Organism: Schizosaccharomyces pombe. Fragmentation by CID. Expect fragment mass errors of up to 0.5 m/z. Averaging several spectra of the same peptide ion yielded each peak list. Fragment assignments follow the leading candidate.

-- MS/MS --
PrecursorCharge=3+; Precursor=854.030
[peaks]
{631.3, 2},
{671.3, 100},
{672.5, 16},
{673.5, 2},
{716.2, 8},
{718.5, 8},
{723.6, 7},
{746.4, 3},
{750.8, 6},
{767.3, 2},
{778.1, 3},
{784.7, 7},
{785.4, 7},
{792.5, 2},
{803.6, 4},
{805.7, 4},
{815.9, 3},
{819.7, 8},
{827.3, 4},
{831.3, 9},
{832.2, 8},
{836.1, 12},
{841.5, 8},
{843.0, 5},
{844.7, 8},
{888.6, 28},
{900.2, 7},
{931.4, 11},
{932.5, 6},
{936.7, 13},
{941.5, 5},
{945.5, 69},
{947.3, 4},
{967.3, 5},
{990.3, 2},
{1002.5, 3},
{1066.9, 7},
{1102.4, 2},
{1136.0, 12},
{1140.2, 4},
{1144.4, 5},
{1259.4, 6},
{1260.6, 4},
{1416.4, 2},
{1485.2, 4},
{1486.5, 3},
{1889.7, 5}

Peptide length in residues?
24 residues in total.

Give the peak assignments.
y6 671.3
y8 841.5
y15(2+) 831.3
y16(2+) 888.6
y18(2+) 1002.5
y21(2+) 1102.4
b8 785.4
b11 1144.4
b12 1259.4
b18 1889.7
b22(2+) 1136.0
b18-H2O(2+) or y17-NH3(2+) 936.7
b12 13C 1260.6

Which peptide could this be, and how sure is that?
1) NQDAGADLDDEDPESM[Oxidation]GIPANVDR: 99%

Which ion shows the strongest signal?
The ion at m/z 671.3 is y6, corresponding to the last 6 residues (PANVDR), charge 1+.

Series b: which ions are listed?
b8, b11, b12, b18 and b22.